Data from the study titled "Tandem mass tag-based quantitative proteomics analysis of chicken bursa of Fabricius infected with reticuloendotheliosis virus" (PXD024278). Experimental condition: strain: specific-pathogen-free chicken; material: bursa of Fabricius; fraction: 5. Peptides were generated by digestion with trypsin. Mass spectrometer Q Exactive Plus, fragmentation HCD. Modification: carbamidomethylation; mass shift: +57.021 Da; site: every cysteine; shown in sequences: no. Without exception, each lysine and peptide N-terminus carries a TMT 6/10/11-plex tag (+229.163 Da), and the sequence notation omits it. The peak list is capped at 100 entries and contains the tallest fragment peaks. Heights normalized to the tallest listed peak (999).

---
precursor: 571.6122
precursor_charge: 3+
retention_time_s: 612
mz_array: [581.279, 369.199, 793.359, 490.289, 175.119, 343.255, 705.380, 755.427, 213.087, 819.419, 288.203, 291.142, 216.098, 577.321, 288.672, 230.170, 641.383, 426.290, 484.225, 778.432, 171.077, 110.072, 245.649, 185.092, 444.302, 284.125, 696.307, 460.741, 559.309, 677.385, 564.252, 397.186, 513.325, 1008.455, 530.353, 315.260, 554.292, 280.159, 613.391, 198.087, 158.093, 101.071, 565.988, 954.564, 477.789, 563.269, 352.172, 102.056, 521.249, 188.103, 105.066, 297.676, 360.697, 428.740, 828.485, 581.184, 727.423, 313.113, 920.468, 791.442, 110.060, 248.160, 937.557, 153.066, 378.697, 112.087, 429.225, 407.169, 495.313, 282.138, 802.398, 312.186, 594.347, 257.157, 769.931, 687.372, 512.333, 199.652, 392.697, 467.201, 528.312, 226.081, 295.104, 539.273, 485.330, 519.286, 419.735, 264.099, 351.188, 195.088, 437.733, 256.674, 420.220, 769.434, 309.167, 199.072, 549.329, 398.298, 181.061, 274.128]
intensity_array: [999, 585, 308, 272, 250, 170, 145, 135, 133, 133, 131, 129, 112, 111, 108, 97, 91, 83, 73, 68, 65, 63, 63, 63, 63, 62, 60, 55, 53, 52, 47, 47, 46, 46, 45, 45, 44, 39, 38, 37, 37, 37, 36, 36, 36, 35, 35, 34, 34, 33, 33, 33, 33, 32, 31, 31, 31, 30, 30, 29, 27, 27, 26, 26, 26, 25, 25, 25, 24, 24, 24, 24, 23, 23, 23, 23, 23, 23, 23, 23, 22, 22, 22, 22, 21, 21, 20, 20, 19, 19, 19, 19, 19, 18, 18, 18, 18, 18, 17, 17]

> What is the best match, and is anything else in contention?
LM(+15.99)SQNTPDPDGHR
Est. probability: 0.99

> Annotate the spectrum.
- 101.071: imm Q
- 110.072: imm H
- 112.087: imm R-NH3
- 158.093: y1-NH3
- 175.119: y1
- 185.092: internal PD-CO
- 188.103: internal SQ-CO
- 195.088: internal GH
- 198.087: internal SQ-H2O
- 213.087: internal PD
- 216.098: internal SQ
- 230.170: whole tag
- 282.138: y5-H2O^2+
- 291.142: y5^2+
- 315.260: a1
- 343.255: b1
- 351.188: y3-H2O
- 352.172: y3-NH3
- 369.199: y3
- 397.186: y7^2+
- 407.169: internal PDGH
- 426.290: b2-CH4SO
- 467.201: y4-NH3
- 484.225: y4
- 490.289: b2
- 513.325: b3-CH4SO
- 549.329: a3
- 559.309: b3-H2O
- 563.269: y5-H2O
- 564.252: y5-NH3
- 577.321: b3
- 581.279: y5
- 641.383: b4-CH4SO
- 677.385: a4
- 687.372: b4-H2O
- 696.307: y6
- 705.380: b4
- 755.427: b5-CH4SO
- 793.359: y7
- 802.398: b5-NH3
- 819.419: b5
- 920.468: b6
- 1008.455: y9

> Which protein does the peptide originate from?
3-hydroxyacyl-CoA dehydrogenase type-2 (HSD17B10, A0A8V0X2T8), residues 295 to 307.

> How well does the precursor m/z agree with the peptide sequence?
The computed m/z is 571.6123; the error is therefore -0.2 ppm.

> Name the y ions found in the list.
y1, y3, y4, y5, y6, y7 and y9.